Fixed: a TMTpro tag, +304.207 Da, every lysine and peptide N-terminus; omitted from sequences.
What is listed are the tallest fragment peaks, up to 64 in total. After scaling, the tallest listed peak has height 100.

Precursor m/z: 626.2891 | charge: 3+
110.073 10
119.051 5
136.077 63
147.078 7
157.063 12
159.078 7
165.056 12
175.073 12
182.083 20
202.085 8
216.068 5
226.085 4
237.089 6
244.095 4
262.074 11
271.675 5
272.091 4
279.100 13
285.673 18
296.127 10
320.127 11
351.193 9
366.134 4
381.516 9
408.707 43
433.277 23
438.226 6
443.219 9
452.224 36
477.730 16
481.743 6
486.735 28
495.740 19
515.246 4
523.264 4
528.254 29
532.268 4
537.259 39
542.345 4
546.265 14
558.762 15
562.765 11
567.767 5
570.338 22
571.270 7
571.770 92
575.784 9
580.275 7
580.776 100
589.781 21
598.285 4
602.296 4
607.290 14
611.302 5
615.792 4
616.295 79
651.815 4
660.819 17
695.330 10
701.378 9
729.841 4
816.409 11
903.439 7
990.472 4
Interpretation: QHMDSSTSAASSSNY, probability 99%
Modifications: only the fixed ones | Chemical formula: C69[13C]7H118N20[15N]2O31S | Backbone bonds with an ion: 11 of 14 | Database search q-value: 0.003 | Species: Bos taurus | Measured neutral mass: 1875.845 Da
Ion assignments: 182.083 y1 +Y; 296.127 y2 +N; 433.277 b1 +Q; 570.338 b2 +H; 285.673 b2++; 701.378 b3 +M; 351.193 b3++; 816.409 b4 +D; 408.707 b4++; 903.439 b5 +S; 452.224 b5++; 990.472 b6 +S; 495.740 b6++; 546.265 b7++ +T; 589.781 b8++ +S; 660.819 b10++ +AA; 279.100 y2-NH3; 366.134 y3-NH3; 443.219 b5-H2O++; 486.735 b6-H2O++; 537.259 b7-H2O++; 580.776 b8-H2O++; 616.295 b9-H2O++; 651.815 b10-H2O++; 695.330 b11-H2O++; 542.345 a2; 147.078 internal SS-CO; 157.063 internal SS-H2O; 159.078 internal SA; 175.073 internal SS; 202.085 internal SN; 110.073 imm(H); 136.077 imm(Y)

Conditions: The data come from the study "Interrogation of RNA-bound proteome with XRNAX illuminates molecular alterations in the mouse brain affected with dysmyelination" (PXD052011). The sample was taken from Mus musculus. Conditions of this sample: material: whole brain. The protein sample was treated with trypsin for digestion. Instrument: Q Exactive HF-X; fragmentation: HCD.